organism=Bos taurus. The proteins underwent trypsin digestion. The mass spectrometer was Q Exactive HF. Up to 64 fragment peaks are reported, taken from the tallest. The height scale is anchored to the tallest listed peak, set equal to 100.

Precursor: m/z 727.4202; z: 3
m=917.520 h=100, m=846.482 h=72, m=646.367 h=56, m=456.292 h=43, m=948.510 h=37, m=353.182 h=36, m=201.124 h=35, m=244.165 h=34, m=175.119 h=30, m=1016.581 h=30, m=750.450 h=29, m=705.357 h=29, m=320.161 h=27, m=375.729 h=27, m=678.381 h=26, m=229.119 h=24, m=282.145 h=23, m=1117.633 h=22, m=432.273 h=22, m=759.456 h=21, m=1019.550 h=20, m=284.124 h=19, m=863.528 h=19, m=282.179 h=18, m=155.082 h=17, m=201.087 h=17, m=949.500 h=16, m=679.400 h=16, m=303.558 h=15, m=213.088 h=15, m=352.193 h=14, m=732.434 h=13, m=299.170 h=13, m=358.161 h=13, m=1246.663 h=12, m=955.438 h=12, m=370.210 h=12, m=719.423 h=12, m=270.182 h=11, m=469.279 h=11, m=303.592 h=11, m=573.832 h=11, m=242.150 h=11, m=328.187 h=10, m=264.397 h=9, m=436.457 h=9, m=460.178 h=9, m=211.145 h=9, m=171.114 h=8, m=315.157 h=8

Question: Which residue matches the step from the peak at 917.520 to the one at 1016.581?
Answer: A gap of 99.061 fits valine (V), residue mass 99.068.

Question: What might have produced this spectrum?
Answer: QAVAVPLALAETVASLW[Trp->Kynurenin]PALR [90%]

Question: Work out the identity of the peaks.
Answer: 175.119 y1+; 456.292 y4+; 646.367 y5+; 759.456 y6+; 846.482 y7+; 917.520 y8+; 1016.581 y9+; 1117.633 y10+; 1246.663 y11+; 299.170 b3+; 370.210 b4+; 469.279 b5+; 750.450 b8+; 863.528 b9+; 282.145 b3-NH3+; 352.193 b4-H2O+; 353.182 b4-NH3+; 732.434 b8-H2O+; 171.114 internal AV; 201.087 internal AE; 201.124 internal TV; 211.145 internal PL; 242.150 internal AVA; 270.182 internal VAV; 282.179 internal PLA

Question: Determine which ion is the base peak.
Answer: The peak at m/z 917.520 is the ion y8+, which here means the last 8 residues (ASLWPALR), charge 1+.

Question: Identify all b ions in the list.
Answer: b3, b4, b5, b8 and b9.